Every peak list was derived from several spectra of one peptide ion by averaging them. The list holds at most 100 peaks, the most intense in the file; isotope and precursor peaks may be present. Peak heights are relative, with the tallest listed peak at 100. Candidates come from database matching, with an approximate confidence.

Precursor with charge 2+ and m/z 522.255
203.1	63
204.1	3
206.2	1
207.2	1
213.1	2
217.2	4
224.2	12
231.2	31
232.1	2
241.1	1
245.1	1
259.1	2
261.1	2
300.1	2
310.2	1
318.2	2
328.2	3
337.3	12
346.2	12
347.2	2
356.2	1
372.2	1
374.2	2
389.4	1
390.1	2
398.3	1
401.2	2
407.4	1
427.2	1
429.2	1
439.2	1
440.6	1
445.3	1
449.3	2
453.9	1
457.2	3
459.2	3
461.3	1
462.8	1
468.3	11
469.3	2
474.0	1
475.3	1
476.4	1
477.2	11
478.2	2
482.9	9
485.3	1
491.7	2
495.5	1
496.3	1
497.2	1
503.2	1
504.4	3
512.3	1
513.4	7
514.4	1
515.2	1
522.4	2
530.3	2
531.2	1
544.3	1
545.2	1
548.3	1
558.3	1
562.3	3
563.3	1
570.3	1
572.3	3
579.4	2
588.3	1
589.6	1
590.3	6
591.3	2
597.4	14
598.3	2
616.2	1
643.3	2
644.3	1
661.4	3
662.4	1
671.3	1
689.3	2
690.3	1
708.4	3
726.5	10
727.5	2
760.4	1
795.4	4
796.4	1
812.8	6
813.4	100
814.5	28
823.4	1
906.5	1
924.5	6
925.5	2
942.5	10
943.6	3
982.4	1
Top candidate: TESEEML[Label:13C(6)]AK
Posterior probability: 0.99
Modifications: a heavy SILAC label on L7; Calculated mass: 1042.4948 Da; Share of listed intensity explained: 66%; Cleavages seen: 6 of 8; Species: Escherichia coli
Interpreted peaks:
- y7, 813.4
- a2, 203.1
- b2, 231.2
- y7+i, 814.5
- y5, 597.4
- y3, 337.3
- y4, 468.3
- y8, 942.5
- y6, 726.5
- parent-H2O^2, 513.4
- y8-H2O, 924.5
- y7-H2O, 795.4
- y8+i, 943.6
- y6-H2O, 708.4
- b2-H2O, 213.1
- y5+i, 598.3
- y5-H2O, 579.4
- y6+i, 727.5
- y4+i, 469.3

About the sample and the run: Taxon: Escherichia coli. The experiment used HCD for fragmentation. Fragments were measured at unit resolution, so match them within 0.5 m/z.